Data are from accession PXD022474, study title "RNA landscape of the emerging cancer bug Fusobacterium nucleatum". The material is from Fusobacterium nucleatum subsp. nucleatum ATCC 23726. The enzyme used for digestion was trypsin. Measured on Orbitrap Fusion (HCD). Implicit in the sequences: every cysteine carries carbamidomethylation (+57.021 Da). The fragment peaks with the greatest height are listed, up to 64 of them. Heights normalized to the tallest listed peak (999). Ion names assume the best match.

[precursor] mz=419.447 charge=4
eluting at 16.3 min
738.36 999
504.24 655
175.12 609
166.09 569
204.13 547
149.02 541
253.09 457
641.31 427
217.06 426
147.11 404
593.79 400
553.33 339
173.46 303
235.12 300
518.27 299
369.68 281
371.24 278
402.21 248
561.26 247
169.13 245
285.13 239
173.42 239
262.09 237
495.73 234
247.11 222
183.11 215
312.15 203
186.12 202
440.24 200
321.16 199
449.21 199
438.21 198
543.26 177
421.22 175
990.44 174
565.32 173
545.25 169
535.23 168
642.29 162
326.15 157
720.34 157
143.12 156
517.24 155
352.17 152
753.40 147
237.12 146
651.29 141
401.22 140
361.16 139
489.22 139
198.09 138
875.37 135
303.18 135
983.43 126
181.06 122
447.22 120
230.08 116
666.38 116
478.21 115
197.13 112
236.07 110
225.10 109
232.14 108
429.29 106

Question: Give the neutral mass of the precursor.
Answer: The neutral mass is 1673.759 Da, from (m/z − 1.00728) × 4.

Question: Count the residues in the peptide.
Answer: A total of 17 residues.

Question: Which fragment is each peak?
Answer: 147.11 [y1 +K], 204.13 [y2 +G], 447.22 [y5 +GGE], 504.24 [y6 +G], 641.31 [y7 +H], 321.16 [y7²⁺], 738.36 [y8 +P], 369.68 [y8²⁺], 438.21 [y9²⁺ +H], 990.44 [y10 +D], 495.73 [y10²⁺], 545.25 [y11²⁺ +V], 593.79 [y12²⁺ +P], 489.22 [b5], 186.12 [y2-H2O], 312.15 [y7-H2O²⁺], 720.34 [y8-H2O], 642.29 [y13-NH3²⁺], 535.23 [internal-PHGGGE]

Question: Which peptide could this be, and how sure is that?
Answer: GAVM[Oxidation]NPVDHPHGGGEGK, very high, 99%

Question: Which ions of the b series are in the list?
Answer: b5.

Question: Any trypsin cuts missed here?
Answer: None present.

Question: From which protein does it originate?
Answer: Large ribosomal subunit protein uL2 (rplB, Q8RIF8), residues 222 to 238.